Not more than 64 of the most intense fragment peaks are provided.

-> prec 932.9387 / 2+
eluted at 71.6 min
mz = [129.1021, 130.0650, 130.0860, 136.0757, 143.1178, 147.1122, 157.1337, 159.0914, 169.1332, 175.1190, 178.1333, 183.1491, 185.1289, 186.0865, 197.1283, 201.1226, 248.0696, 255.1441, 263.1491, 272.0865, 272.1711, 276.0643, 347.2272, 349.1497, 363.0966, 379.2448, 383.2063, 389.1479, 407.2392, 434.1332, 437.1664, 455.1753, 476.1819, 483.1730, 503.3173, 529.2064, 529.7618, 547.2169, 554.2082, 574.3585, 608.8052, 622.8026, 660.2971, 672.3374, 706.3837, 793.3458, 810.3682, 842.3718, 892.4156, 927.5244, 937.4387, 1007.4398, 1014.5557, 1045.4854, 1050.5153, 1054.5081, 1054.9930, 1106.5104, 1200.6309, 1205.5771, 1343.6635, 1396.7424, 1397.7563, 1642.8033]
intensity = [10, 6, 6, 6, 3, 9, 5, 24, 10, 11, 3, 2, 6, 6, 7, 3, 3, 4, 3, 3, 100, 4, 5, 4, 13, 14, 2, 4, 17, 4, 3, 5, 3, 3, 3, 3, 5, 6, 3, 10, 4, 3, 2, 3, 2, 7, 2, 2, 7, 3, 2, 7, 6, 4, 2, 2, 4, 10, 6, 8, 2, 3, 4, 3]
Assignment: LASC[+57.0215]DIVVDVGGEYDPR - confident
Formula: C79H125N21O29S
Error: -2.4 ppm
Share of listed intensity explained: 48%
Protein: MYG1 exonuclease (MYG1, Q9HB07)
Location: 85-101
Order not fixed by the main ion series: L1-A2, S3-D5, G11-D15
Marked peaks:
136.0757 imm Y
157.1337 a_2
175.1190 y_1
185.1289 b_2
248.0696 internal SC[+57.0215]
255.1441 y_2-NH3
272.1711 y_2
276.0643 internal C[+57.0215]D
363.0966 internal SC[+57.0215]D
389.1479 internal C[+57.0215]DI
434.1332 internal ASC[+57.0215]D
476.1819 internal SC[+57.0215]DI
529.2064 b_5-H2O
547.2169 b_5
660.2971 b_6
793.3458 y_7
892.4156 y_8
1007.4398 y_9
1106.5104 y_10
1205.5771 y_11

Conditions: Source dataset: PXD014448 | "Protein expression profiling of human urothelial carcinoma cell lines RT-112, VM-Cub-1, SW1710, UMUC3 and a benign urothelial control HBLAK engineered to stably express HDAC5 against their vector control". The origin of the sample is Homo sapiens. Sample details: strain: UM-UC-3; material: cultured cells; genotype: HDAC5 overexpression (lentiviral); health: urothelial carcinoma; medium: DMEM GlutaMAX with 10% fetal calf serum. Protease: trypsin. Measured on Q Exactive (HCD).